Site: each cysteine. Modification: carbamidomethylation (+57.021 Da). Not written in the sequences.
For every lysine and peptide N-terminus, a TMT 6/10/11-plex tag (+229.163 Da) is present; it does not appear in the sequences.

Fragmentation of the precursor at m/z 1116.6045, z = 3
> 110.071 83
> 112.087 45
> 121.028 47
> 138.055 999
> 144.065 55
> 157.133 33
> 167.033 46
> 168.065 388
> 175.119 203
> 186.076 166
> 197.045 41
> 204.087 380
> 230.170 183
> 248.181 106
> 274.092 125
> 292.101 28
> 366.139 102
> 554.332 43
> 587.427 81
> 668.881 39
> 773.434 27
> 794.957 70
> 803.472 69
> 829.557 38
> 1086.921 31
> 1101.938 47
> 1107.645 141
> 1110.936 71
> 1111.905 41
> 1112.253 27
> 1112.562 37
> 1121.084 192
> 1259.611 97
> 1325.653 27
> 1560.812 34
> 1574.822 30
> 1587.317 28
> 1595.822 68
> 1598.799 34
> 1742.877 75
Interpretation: KLEYDQTLRPICLPCTQATNQALR
ID confidence: 90%
Elemental formula: C139[13C]8H245N39[15N]2O43S2 | Monoisotopic mass: 3346.7895 Da | Mass error: +0.6 ppm | Intensity explained: 32% | From protein: Complement factor B (CFB, A0A8C0RS56) | Taxon: Canis lupus | Observed mass: 3346.792 Da
Fragment matches:
> 110.071 83 = unknown
> 112.087 45 = imm R-NH3
> 121.028 47 = unknown
> 138.055 999 = unknown
> 144.065 55 = unknown
> 157.133 33 = unknown
> 167.033 46 = unknown
> 168.065 388 = unknown
> 175.119 203 = y1+
> 186.076 166 = unknown
> 197.045 41 = unknown
> 204.087 380 = unknown
> 230.170 183 = whole tag
> 248.181 106 = unknown
> 274.092 125 = unknown
> 292.101 28 = unknown
> 366.139 102 = unknown
> 554.332 43 = b5++
> 587.427 81 = b1+
> 668.881 39 = b7++
> 773.434 27 = y7+
> 794.957 70 = b9-NH3++
> 803.472 69 = b9++
> 829.557 38 = b3+
> 1086.921 31 = unknown
> 1101.938 47 = unknown
> 1107.645 141 = b5+
> 1110.936 71 = p-NH3+++
> 1111.905 41 = unknown
> 1112.253 27 = unknown
> 1112.562 37 = y19-NH3++
> 1121.084 192 = y19++
> 1259.611 97 = y11+
> 1325.653 27 = unknown
> 1560.812 34 = unknown
> 1574.822 30 = unknown
> 1587.317 28 = unknown
> 1595.822 68 = unknown
> 1598.799 34 = unknown
> 1742.877 75 = y15+

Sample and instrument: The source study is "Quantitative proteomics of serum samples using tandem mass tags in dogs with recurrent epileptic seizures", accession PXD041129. Sample: Canis lupus. Recorded for this sample: material: serum. Peptides were produced with trypsin as the protease. Recorded on Q Exactive.